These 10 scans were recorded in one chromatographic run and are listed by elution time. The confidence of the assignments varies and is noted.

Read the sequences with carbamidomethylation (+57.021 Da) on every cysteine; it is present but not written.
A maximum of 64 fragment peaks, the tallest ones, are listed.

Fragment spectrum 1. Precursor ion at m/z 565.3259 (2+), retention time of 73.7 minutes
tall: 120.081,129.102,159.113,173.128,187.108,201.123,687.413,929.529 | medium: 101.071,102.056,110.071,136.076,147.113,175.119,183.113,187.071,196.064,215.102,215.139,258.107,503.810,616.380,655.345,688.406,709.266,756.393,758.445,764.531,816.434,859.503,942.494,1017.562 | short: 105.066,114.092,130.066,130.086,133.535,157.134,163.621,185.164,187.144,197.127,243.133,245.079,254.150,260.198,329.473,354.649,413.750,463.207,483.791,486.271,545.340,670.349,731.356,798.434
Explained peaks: 147.113 -> y1+ | 260.198 -> y2+ | 687.413 -> y6+ | 929.529 -> y8+ | 201.123 -> b2+ | 129.102 -> y1-H2O+ | 130.086 -> y1-NH3+ | 798.434 -> y7-H2O+ | 183.113 -> b2-H2O+ | 173.128 -> a2+ | 101.071 -> Imm-Q | 102.056 -> Imm-E
Likeliest peptide: TVLEEQGLLK (confidence 99%)

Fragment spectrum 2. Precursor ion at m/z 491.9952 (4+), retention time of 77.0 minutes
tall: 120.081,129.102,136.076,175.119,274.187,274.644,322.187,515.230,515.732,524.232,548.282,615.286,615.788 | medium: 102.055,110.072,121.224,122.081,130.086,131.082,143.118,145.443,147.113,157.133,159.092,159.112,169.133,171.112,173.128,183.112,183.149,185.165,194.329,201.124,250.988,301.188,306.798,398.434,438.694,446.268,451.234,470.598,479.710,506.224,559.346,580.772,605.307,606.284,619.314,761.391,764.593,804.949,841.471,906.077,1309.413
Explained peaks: 175.119 -> y1+ | 322.187 -> y2+ | 451.234 -> y3+ | 548.282 -> y4+ | 274.644 -> y4++ | 619.314 -> y5+ | 524.232 -> b9++ | 580.772 -> b10++ | 479.710 -> b8-H2O++ | 515.230 -> b9-H2O++ | 615.286 -> b11-H2O++ | 102.055 -> a1+ | 143.118 -> int VA-CO | 171.112 -> int VA | 173.128 -> int VT-CO | 183.112 -> int VT-H2O | 201.124 -> int VT | 110.072 -> Imm-H | 120.081 -> Imm-F | 159.092 -> Imm-W | 515.732 -> b9-H2O++ 13C | 615.788 -> b11-H2O++ 13C
Likeliest peptide: EEWHGHVTALSVAPEFR (confidence 90%)

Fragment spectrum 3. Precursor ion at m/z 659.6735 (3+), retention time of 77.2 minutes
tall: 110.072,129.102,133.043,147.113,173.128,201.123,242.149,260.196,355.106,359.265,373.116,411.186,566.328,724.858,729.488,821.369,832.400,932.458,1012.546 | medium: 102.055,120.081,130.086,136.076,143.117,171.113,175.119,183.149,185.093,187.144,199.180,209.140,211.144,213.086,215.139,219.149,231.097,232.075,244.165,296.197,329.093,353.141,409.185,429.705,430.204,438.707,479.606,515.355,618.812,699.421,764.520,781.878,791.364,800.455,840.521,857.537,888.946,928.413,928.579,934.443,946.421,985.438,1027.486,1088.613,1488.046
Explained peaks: 175.119 -> y1+ | 699.421 -> y7+ | 800.455 -> y8+ | 1012.546 -> y10+ | 618.812 -> y12++ | 724.858 -> y14++ | 781.878 -> y15++ | 832.400 -> y16++ | 888.946 -> y17++ | 932.458 -> y18++ | 201.123 -> b2+ | 296.197 -> b3-H2O+ | 173.128 -> a2+ | 411.186 -> int PDTP | 110.072 -> Imm-H
Likeliest peptide: LSLTNPDSHPDTPLGTVGR (confidence 99%)

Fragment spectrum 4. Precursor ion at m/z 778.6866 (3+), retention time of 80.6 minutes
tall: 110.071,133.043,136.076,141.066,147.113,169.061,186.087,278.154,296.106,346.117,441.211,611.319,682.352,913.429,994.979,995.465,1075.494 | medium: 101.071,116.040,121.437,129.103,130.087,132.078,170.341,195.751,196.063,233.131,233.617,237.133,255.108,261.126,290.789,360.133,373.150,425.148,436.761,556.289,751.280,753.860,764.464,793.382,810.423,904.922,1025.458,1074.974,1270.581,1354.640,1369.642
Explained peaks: 147.113 -> y1+ | 278.154 -> y2+ | 441.211 -> y3+ | 611.319 -> y5+ | 682.352 -> y6+ | 810.423 -> y7+ | 1270.581 -> y11+ | 1369.642 -> y12+ | 753.860 -> y13++ | 913.429 -> y16++ | 994.979 -> y17++ | 1074.974 -> y18++ | 186.087 -> b2+ | 346.117 -> b3+ | 129.103 -> y1-H2O+ | 130.087 -> y1-NH3+ | 261.126 -> y2-NH3+ | 793.382 -> y7-NH3+ | 904.922 -> y16-NH3++ | 169.061 -> b2-NH3+ | 237.133 -> int HV | 360.133 -> int CAQ | 425.148 -> int CYT | 101.071 -> Imm-Q | 110.071 -> Imm-H | 133.043 -> Imm-C(cam) | 136.076 -> Imm-Y
Likeliest peptide: ANCYTAFHVTCAQQAGLYMK (confidence 99%)

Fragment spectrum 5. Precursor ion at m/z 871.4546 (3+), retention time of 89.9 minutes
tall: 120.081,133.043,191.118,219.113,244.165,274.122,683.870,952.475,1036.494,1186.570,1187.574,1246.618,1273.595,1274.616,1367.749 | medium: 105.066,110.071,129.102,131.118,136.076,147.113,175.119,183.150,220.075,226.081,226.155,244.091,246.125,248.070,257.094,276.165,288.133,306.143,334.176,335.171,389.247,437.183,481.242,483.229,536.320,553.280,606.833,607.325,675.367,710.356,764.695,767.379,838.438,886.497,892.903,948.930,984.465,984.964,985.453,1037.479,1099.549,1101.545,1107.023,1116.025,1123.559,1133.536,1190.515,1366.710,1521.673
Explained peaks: 147.113 -> y1+ | 244.165 -> y2+ | 886.497 -> y9+ | 606.833 -> y12++ | 683.870 -> y14++ | 710.356 -> b6+ | 767.379 -> b7+ | 1036.494 -> b10+ | 1133.536 -> b11+ | 1246.618 -> b12+ | 129.102 -> y1-H2O+ | 226.155 -> y2-H2O+ | 481.242 -> int PGPTQ | 110.071 -> Imm-H
Likeliest peptide: ATLTHWGPGDPLPGPTQGSVGQTIPK (confidence 90%)
Likely also present: AFSCSSFNSNTFLTR/2 at m/z 869.90, with 175.119 -> y1+ | 219.113 -> b2+ | 276.165 -> y2+ | 306.143 -> b3+ | 389.247 -> y3+ | 536.320 -> y4+ | 838.438 -> y7+ | 1099.549 -> y9+

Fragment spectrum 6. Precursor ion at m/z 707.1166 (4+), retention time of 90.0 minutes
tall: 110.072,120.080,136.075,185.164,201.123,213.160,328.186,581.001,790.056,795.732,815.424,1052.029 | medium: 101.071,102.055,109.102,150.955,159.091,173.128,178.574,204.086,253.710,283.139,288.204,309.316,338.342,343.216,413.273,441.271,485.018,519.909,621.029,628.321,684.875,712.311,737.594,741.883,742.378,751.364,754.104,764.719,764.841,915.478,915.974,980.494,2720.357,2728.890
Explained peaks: 628.321 -> y10++ | 684.875 -> y11++ | 741.883 -> y12++ | 815.424 -> y13++ | 915.478 -> y15++ | 1052.029 -> y18++ | 795.732 -> y21+++ | 213.160 -> b2+ | 328.186 -> b3+ | 441.271 -> b4+ | 185.164 -> a2+ | 413.273 -> a4+ | 173.128 -> int TV-CO | 201.123 -> int TV | 283.139 -> int PGQ | 101.071 -> Imm-Q | 102.055 -> Imm-E | 120.080 -> Imm-F | 915.974 -> y15++ 13C
Likeliest peptide: VLDIPGQGSETVFNIENDRNNLRPK (confidence 90%)

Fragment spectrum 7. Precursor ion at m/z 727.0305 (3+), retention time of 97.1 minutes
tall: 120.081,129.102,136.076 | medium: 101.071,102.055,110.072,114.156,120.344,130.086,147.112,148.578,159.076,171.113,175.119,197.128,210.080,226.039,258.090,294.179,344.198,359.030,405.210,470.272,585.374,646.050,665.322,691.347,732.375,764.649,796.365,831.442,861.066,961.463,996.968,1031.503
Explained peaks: 175.119 -> y1+ | 405.210 -> y3+ | 665.322 -> y5+ | 796.365 -> y6+ | 585.374 -> b5+ | 831.442 -> y7-CH4SO+ | 101.071 -> Imm-Q | 102.055 -> Imm-E | 120.081 -> Imm-F
Likeliest peptide: KLPVFPTQDEEVMM[Oxidation]LTER (confidence 75%); or KLPVFPTQDEEVM[Oxidation]MLTER (confidence 15%)

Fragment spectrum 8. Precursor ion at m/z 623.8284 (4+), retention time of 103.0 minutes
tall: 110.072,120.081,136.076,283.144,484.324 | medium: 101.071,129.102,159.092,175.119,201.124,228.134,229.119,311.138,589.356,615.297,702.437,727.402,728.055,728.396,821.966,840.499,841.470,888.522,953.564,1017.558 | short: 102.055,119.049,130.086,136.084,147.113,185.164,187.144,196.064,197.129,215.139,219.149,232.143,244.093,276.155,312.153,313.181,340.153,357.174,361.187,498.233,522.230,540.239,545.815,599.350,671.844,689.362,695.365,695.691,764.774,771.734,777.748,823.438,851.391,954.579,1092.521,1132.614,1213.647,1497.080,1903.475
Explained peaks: 175.119 -> y1+ | 484.324 -> y4+ | 599.350 -> y5+ | 727.402 -> y6+ | 840.499 -> y7+ | 953.564 -> y8+ | 545.815 -> y9++ | 821.966 -> y14++ | 728.055 -> y19+++ | 311.138 -> b2+ | 283.144 -> a2+ | 197.129 -> int PV | 201.124 -> int VE-CO | 229.119 -> int VE | 244.093 -> int QD | 312.153 -> int PDV | 357.174 -> int LQD | 101.071 -> Imm-Q | 102.055 -> Imm-E | 110.072 -> Imm-H | 120.081 -> Imm-F | 136.076 -> Imm-Y | 728.396 -> y19+++ 13C
Likeliest peptide: YFVESSHPDVIQHLLQDPVIR (confidence 90%)

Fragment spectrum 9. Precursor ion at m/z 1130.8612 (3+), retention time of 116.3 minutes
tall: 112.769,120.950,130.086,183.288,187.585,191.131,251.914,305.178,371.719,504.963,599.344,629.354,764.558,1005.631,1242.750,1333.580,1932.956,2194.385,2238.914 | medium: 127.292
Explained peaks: 305.178 -> y3+ | 629.354 -> y6+ | 1333.580 -> y12+ | 599.344 -> b6+ | 130.086 -> y1-NH3+
Likeliest peptide: ATAELIWLNGKEEEELACDWSDSNPNISAK (confidence 60%)

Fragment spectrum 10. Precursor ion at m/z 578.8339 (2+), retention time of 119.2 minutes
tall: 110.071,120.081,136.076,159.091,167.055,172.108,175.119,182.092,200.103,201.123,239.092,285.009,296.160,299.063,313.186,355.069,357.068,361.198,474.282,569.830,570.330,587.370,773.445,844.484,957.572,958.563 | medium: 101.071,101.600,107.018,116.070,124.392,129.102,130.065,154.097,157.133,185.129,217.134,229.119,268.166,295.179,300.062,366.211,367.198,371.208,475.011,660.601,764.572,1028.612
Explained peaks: 175.119 -> y1+ | 361.198 -> y2+ | 474.282 -> y3+ | 587.370 -> y4+ | 773.445 -> y5+ | 844.484 -> y6+ | 957.572 -> y7+ | 1028.612 -> y8+ | 200.103 -> b2+ | 313.186 -> b3+ | 182.092 -> b2-H2O+ | 295.179 -> b3-H2O+ | 296.160 -> b3-NH3+ | 366.211 -> b4-H2O+ | 367.198 -> b4-NH3+ | 101.071 -> a1+ | 172.108 -> a2+ | 569.830 -> parent-H2O++ | 157.133 -> int AL-CO | 185.129 -> int AL | 371.208 -> int LAW | 159.091 -> Imm-W | 570.330 -> parent-H2O++ 13C
Likeliest peptide: QALAWLLWR (confidence 99%)

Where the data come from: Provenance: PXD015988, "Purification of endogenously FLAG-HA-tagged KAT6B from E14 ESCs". Source species: Mus musculus. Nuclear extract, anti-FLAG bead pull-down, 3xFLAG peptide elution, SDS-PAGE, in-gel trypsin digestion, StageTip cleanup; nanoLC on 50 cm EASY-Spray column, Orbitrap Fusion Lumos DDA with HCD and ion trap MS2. Conditions of this sample: strain: E14 embryonic stem cells; material: nuclear extract; genotype: endogenous N-terminal FLAG-HA-tagged Kat6b; treatment: FLAG affinity purification, bait KAT6B; extract: anti-FLAG pull-down eluate, in-gel trypsin digest. Proteolytic enzyme: trypsin. Tandem mass spectra were obtained on Orbitrap Fusion Lumos by means of HCD fragmentation.